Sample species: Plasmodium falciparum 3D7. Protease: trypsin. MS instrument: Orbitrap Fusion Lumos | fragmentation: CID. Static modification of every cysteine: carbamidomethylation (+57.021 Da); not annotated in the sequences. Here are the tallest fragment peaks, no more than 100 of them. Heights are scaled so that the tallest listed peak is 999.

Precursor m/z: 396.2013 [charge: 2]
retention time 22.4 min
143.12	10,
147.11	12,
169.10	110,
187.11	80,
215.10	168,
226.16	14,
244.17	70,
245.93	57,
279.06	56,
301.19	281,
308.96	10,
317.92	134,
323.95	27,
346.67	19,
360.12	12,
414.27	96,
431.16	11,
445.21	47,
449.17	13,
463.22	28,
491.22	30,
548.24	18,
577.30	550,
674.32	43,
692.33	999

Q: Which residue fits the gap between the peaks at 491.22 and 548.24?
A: Delta = 57.02; match: glycine (G) (residue mass 57.02).

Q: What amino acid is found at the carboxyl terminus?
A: K = lysine.

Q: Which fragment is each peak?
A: 147.11 y1; 244.17 y2; 301.19 y3; 414.27 y4; 577.30 y5; 692.33 y6; 346.67 y6 2+; 215.10 b2; 491.22 b4; 548.24 b5; 226.16 y2-H2O; 674.32 y6-H2O; 360.12 b3-H2O; 187.11 a2; 463.22 a4; 279.06 int. DM[+31.9898]; 449.17 int. DM[+31.9898]LG

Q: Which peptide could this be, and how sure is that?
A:
  VDM[+31.9898]LGPK | 90%

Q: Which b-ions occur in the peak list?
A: b2, b4 and b5.

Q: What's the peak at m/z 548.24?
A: That peak, m/z 548.24, is b5: the first 5 residues (VDMLG), charge 1+.

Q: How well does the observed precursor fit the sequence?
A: Calculated m/z: 396.2020; error: -1.8 ppm.